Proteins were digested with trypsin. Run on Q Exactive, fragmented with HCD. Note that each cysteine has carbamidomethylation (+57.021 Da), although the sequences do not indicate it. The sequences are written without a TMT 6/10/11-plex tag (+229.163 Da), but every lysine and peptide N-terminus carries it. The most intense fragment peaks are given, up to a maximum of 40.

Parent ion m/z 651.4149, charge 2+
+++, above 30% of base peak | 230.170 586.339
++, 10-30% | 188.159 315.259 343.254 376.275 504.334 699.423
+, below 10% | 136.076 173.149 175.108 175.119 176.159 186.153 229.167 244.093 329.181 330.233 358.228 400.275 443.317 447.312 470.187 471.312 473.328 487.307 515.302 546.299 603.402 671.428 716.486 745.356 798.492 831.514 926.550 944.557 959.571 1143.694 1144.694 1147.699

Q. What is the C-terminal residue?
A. K (lysine).

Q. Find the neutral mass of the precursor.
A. (m/z − 1.00728) × 2 = 1300.815 Da.

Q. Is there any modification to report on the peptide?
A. No, none to report.

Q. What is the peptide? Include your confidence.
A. LGADIVQK
Match probability: 0.99

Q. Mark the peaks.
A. 230.170 (cleaved tag), 586.339 (b4), 376.275 (y1), 504.334 (y2), 699.423 (b5), 315.259 (a1), 343.254 (b1), 603.402 (y3), 798.492 (b6), 716.486 (y4), 400.275 (b2), 471.312 (b3), 443.317 (a3), 959.571 (y7), 487.307 (y2-NH3), 926.550 (b7), 671.428 (a5), 244.093 (int(GAD)), 831.514 (y5)

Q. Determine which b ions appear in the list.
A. b1, b2, b3, b4, b5, b6 and b7.

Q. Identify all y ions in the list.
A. y1, y2, y3, y4, y5 and y7.

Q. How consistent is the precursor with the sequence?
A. Against the calculated m/z of 651.4133, the error is +2.5 ppm.